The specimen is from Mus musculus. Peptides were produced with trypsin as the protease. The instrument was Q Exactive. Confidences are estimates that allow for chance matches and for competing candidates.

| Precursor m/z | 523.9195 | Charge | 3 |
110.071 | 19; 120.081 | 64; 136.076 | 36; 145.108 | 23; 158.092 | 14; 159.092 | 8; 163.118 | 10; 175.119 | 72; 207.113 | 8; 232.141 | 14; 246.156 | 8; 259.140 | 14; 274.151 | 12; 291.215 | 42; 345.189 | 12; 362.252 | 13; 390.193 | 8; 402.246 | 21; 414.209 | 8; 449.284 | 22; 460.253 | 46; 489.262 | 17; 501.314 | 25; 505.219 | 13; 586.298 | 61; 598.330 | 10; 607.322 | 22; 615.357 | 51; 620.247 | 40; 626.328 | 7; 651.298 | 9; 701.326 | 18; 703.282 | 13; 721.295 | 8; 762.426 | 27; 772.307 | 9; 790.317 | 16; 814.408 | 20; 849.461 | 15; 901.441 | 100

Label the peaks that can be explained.
175.119: y1 +R
402.246: y3 +NL
501.314: y4 +V
615.357: y5 +N
762.426: y6 +F
849.461: y7 +S
274.151: b1 +(itraq4)-E
345.189: b2 +A
505.219: b3 +C(cam)
620.247: b4 +D
721.295: b5 +T
158.092: y1-17
598.330: y5-17
703.282: b5-18
790.317: b6-18
246.156: a1
120.081: F immonium
145.108: whole tag

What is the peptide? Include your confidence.
(itraq4)-EAC(cam)DTSFNVNLR
Confidence in the match: 0.99

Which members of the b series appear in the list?
b1, b2, b3, b4 and b5.